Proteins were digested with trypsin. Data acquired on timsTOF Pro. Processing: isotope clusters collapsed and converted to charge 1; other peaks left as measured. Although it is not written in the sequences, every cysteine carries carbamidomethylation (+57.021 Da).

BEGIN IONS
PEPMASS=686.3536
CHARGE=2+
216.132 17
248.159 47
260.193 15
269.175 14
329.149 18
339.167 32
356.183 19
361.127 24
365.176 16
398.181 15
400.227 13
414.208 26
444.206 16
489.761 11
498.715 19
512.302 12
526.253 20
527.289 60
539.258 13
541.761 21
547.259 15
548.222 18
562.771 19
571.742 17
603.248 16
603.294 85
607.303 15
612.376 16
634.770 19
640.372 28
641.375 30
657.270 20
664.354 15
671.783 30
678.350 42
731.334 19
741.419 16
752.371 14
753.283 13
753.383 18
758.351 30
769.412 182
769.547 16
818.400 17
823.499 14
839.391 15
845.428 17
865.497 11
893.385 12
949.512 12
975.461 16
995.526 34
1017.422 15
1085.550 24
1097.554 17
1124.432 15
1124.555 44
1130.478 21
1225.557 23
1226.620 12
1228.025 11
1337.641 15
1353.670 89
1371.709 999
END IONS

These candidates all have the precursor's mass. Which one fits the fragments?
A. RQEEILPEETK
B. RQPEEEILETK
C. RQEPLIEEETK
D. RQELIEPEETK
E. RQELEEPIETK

Answer D: RQELIEPEETK.

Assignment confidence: near certain
Marked peaks:
248.159: y2
414.208: b3
527.289: b4
562.771: b9²⁺
603.294: y5
612.376: a5
640.372: b5
741.419: a6
769.412: b6
845.428: y7
995.526: b8
1124.555: b9
1371.709: prec